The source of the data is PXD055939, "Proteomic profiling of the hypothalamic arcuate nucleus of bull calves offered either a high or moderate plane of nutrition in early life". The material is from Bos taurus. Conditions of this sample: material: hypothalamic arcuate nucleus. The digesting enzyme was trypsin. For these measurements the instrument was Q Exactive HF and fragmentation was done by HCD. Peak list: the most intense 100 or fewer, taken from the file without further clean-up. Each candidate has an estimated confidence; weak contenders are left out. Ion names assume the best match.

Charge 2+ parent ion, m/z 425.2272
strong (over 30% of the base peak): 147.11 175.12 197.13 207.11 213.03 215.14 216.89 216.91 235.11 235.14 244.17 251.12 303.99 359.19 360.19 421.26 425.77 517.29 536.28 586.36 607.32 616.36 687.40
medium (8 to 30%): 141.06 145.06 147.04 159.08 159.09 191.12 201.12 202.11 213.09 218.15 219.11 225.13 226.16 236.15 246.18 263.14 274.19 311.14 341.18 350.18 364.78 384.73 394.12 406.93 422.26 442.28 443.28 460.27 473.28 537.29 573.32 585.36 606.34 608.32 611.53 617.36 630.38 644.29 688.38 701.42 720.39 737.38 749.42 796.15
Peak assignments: 175.12 (y1); 274.19 (y2); 421.26 (y3); 536.28 (y4); 607.32 (y5); 720.39 (y6); 225.13 (b2-H2O); 215.14 (a2); 422.26 (y3+i); 537.29 (y4+i); 608.32 (y5+i)
Plausible peptides:
- ELADFVR (prob. 0.99)
Modifications: none; Elemental formula: C38H60N10O12; Share of listed intensity explained: 20%; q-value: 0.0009; Protein match: F-BAR domain only protein 2 (FCHO2, A0A3Q1NNG9); Taxon: Bos taurus; Observed mass: 848.440 Da; Order not shown by the fragments: none